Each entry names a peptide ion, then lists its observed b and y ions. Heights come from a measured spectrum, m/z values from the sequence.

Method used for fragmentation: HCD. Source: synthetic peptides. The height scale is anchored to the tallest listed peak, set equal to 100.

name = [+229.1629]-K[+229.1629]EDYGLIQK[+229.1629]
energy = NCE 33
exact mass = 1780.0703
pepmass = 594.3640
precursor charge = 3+
#mass/charge	RelativeIntensity %	assignment
416.252	100	b3++
582.837	53	b6++
504.334	34	y2+
639.379	32	b7++
950.587	22	y6+
617.418	21	y3+
526.295	18	b5++
376.276	16	y1+
703.408	12	b8++
497.784	11	b4++
787.524	9	y5+
358.739	8	b2++
730.502	4	y4+
831.498	3	b3+
1164.667	3	b6+
252.671	2	y2++
294.218	2	b1++
309.213	2	y3++
1277.751	2	b7+
1051.582	1	b5+
1065.614	1	y7+

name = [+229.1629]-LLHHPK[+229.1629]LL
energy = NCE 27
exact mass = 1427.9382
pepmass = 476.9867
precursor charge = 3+
#mass/charge	RelativeIntensity %	assignment
699.497	100	y4+
593.397	95	b3+
365.732	57	b4++
418.781	40	y5++
350.252	33	y4++
456.338	16	b2+
730.456	15	b4+
602.444	7	y3+
297.202	5	b3++
245.186	3	y2+
343.254	3	b1+
414.258	2	b5++
836.556	2	y5+

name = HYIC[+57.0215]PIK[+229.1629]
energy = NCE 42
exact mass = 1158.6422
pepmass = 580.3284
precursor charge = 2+
#mass/charge	RelativeIntensity %	assignment
301.130	100	b2+
586.413	94	y3+
376.276	85	y1+
746.443	41	y4+
859.527	17	y5+
489.360	16	y2+
414.214	13	b3+
1022.591	6	y6+
574.244	3	b4+

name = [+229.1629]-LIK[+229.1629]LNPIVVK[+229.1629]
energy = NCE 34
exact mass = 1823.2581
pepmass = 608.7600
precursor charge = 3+
#mass/charge	RelativeIntensity %	assignment
520.865	100	b5++
625.934	35	b7++
574.413	32	y3+
784.549	29	y5+
475.344	19	y2+
463.844	17	b4++
675.468	17	b8++
376.276	13	y1+
407.302	11	b3++
569.392	11	b6++
741.513	7	y9++
343.254	6	b1+
725.002	6	b9++
392.778	5	y5++
684.971	5	y8++
687.497	5	y4+
898.592	4	y6+
1040.723	4	b5+
456.338	3	b2+
813.596	1	b3+
1011.676	1	y7+

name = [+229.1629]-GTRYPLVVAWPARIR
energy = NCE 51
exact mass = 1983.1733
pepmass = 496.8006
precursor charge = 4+
#mass/charge	RelativeIntensity %	assignment
175.119	100	y1+
459.274	95	b6++
272.674	83	b3++
508.808	67	b7++
612.394	41	y5+
388.239	38	b2+
544.340	37	b3+
402.732	35	b5++
354.206	34	b4++
306.701	31	y5++
287.192	29	b1+
288.203	28	y2+
558.342	20	b8++
917.541	15	b6+
869.510	10	y7+
484.793	9	y8++
1016.609	9	b7+
515.341	8	y4+
399.740	7	y6++
534.327	7	y9++
798.473	7	y6+
735.427	6	b11++
435.259	5	y7++
593.861	5	b9++
968.579	5	y8+
444.304	4	y3+
590.869	4	y10++
804.457	4	b5+
258.174	3	y4++
1115.677	3	b8+

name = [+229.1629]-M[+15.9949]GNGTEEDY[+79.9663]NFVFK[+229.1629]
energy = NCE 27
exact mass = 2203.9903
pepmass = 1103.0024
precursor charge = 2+
#mass/charge	RelativeIntensity %	assignment
376.276	100	y1+
523.344	97	y2+
1126.554	54	y6+
1079.451	46	b8+
377.206	32	b1+
622.413	25	y3+
835.382	25	b6+
548.270	19	b3+
964.424	16	b7+
1241.581	14	y7+
706.339	13	b5+
769.481	11	y4+
1682.661	10	b12+
434.227	9	b2+
605.291	9	b4+
883.524	9	y5+
1828.799	9	y13+
1370.623	6	y8+